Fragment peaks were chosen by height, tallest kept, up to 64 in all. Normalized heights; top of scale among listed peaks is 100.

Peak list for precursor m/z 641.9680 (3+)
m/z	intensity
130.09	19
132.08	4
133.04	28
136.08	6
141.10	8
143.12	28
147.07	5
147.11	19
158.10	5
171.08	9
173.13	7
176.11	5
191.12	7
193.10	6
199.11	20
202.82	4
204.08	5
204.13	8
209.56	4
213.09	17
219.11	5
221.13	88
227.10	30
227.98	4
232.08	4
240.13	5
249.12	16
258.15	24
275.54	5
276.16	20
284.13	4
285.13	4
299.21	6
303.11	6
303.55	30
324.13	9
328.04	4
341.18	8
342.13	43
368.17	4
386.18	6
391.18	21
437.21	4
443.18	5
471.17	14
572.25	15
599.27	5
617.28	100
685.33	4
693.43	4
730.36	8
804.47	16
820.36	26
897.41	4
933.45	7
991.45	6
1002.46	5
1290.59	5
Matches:
- TFTFHADIC(cam)TLPEDEK, probability 0.99
Mods: carbamidomethylation on C9 | Calculated mass: 1922.8720 Da | Precursor neutral mass: 1922.882 Da | Order taken from the database: T1-F2, T3-H5, A6-D7, C9-T10, P12-E13
Peak assignments: 130.09 y_1-NH3, 133.04 imm C(cam), 147.11 y_1, 199.11 int. PE-CO, 221.13 a_2, 227.10 int. PE, 249.12 b_2, 258.15 y_2-H2O, 276.16 y_2, 285.13 int. FH, 324.13 int. HAD, 342.13 int. PED, 368.17 int. TFH-H2O, 386.18 int. TFH, 391.18 y_3, 437.21 int. HADI, 471.17 int. PEDE, 599.27 y_5-H2O, 617.28 y_5, 730.36 y_6, 820.36 b_7, 933.45 b_8, 991.45 y_8, 1290.59 y_11

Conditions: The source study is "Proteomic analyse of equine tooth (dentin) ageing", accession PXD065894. In terms of species, the sample is from Equus caballus. Conditions of this sample: material: dentin. Cleaved with trypsin. The instrument was Q Exactive HF.